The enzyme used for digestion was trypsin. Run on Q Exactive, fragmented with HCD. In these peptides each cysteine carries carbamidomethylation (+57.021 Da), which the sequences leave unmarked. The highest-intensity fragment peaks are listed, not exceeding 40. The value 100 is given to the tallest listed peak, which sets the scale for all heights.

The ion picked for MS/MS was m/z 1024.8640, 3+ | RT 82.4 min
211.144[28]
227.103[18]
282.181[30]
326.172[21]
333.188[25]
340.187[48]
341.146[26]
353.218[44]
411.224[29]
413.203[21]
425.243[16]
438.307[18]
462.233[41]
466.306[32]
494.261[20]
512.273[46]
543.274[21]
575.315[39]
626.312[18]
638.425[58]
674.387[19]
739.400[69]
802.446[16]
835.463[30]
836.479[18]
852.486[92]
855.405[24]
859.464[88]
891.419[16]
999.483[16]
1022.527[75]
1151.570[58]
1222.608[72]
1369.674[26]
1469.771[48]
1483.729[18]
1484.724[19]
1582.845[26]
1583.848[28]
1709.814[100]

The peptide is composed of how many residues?
Residue count: 28.

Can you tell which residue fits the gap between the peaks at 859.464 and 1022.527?
Measured gap 163.063 versus residue mass 163.063: a match to tyrosine (Y).

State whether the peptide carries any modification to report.
Modifications to report: none.

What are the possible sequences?
1. SPVEVNLIPIEATPENFAEYGQVIEASR | 90%

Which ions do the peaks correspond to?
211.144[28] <internal IP>
227.103[18] <internal PE>
282.181[30] <unknown>
326.172[21] <internal PVE>
333.188[25] <y3>
340.187[48] <internal PIE>
341.146[26] <internal PEN>
353.218[44] <unknown>
411.224[29] <internal PIEA>
413.203[21] <b4>
425.243[16] <internal PVEV>
438.307[18] <unknown>
462.233[41] <y4>
466.306[32] <unknown>
494.261[20] <b5-H2O>
512.273[46] <b5>
543.274[21] <unknown>
575.315[39] <y5>
626.312[18] <b6>
638.425[58] <unknown>
674.387[19] <y6>
739.400[69] <b7>
802.446[16] <y7>
835.463[30] <b8-NH3>
836.479[18] <unknown>
852.486[92] <b8>
855.405[24] <y15 2+>
859.464[88] <y8>
891.419[16] <unknown>
999.483[16] <unknown>
1022.527[75] <y9>
1151.570[58] <y10>
1222.608[72] <y11>
1369.674[26] <y12>
1469.771[48] <unknown>
1483.729[18] <y13>
1484.724[19] <y13 13C>
1582.845[26] <unknown>
1583.848[28] <unknown>
1709.814[100] <y15>